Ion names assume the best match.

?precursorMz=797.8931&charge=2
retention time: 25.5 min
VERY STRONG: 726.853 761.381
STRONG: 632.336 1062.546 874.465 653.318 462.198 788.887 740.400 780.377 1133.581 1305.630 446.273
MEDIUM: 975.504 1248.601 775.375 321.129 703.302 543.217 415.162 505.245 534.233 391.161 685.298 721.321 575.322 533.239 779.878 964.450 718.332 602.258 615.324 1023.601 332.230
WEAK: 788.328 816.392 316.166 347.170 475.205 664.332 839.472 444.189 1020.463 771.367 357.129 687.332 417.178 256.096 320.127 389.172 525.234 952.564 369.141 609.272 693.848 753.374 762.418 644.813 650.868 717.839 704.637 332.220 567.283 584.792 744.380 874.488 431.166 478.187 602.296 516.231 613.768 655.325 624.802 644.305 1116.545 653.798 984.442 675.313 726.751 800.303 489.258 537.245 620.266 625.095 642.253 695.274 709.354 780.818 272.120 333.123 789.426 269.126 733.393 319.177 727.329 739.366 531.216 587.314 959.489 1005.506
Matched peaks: 726.85 -> y13++, 761.38 -> y6, 632.34 -> y5, 1062.55 -> y9, 874.47 -> y7, 653.32 -> y12++, 462.20 -> b5, 788.89 -> prec-H2O++, 1133.58 -> y10, 1305.63 -> y12, 446.27 -> y3, 975.50 -> y8, 1248.60 -> y11, 703.30 -> b8-H2O, 505.25 -> a6, 391.16 -> internal AFGD, 721.32 -> b8, 575.32 -> y4, 533.24 -> b6, 718.33 -> y13-NH3++, 602.26 -> b7-H2O, 332.23 -> y2, 816.39 -> b9-H2O, 347.17 -> b4, 444.19 -> b5-H2O, 1020.46 -> b11, 320.13 -> internal FGD, 753.37 -> y14-H2O++, 644.81 -> y12-NH3++, 717.84 -> y13-H2O++, 624.80 -> y11++, 644.31 -> y12-H2O++, 1116.55 -> y10-NH3, 620.27 -> b7, 319.18 -> a4
Putative peptide: AAFGDASTLEGENK(+57.02)K
Reliability: moderate, 70%
Could also be: AAFGDASTLEGENKK(+57.02), very weak, 5%
Measured neutral mass: 1593.772 Da

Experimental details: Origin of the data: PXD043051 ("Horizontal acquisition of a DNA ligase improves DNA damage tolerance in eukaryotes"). The sample under study is from Adineta vaga. Bdelloid rotifer Adineta vaga was exposed to X-ray radiation and its soluble proteome was compared with non-irradiated animals at several times after irradiation. The aim was to find proteins induced by ionizing radiation, such as a horizontally acquired DNA ligase. Sample details: material: whole animal soluble protein extract. Protease for the digest: trypsin. Instrument | timsTOF Pro.